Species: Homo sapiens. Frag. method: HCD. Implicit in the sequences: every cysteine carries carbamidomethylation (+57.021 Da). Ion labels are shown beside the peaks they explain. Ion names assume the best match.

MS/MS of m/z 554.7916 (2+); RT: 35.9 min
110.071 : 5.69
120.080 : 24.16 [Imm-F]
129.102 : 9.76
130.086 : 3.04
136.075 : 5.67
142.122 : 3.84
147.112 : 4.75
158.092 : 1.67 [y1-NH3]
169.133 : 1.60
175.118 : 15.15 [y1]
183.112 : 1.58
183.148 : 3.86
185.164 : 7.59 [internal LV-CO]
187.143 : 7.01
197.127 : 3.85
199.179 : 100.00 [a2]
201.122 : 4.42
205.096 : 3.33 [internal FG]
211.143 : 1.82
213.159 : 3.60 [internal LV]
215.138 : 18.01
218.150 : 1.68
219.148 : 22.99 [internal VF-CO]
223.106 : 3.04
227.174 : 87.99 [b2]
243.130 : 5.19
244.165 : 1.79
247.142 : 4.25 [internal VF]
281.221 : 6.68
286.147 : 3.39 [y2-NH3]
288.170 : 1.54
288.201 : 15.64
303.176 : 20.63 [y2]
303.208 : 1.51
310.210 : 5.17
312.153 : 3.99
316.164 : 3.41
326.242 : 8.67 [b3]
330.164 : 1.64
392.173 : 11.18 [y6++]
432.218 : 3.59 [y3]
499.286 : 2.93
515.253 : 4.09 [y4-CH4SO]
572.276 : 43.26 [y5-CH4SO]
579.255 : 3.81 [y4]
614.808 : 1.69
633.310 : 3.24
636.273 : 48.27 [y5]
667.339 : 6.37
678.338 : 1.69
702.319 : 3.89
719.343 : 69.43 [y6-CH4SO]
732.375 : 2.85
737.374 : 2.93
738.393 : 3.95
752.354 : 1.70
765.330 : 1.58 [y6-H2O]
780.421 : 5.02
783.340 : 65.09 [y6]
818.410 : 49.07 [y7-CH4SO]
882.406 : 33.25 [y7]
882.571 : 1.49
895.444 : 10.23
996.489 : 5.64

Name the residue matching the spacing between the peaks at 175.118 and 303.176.
The residue mass of glutamine (Q) is 128.059, which matches the gap of 128.058.

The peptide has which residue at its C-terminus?
Arginine (R)

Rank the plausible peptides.
- LLVFGM(ox)EQR - 99%

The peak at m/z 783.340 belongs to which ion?
Assignment for m/z 783.340: y6, i.e. the last 6 residues (FGMEQR), charge 1+.

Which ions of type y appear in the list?
y1, y2, y3, y4, y5, y6 and y7.

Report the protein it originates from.
Left-right determination factor 1 (LEFTY1, O75610), residues 98 to 106; the same sequence is also encoded elsewhere (other genes: 1).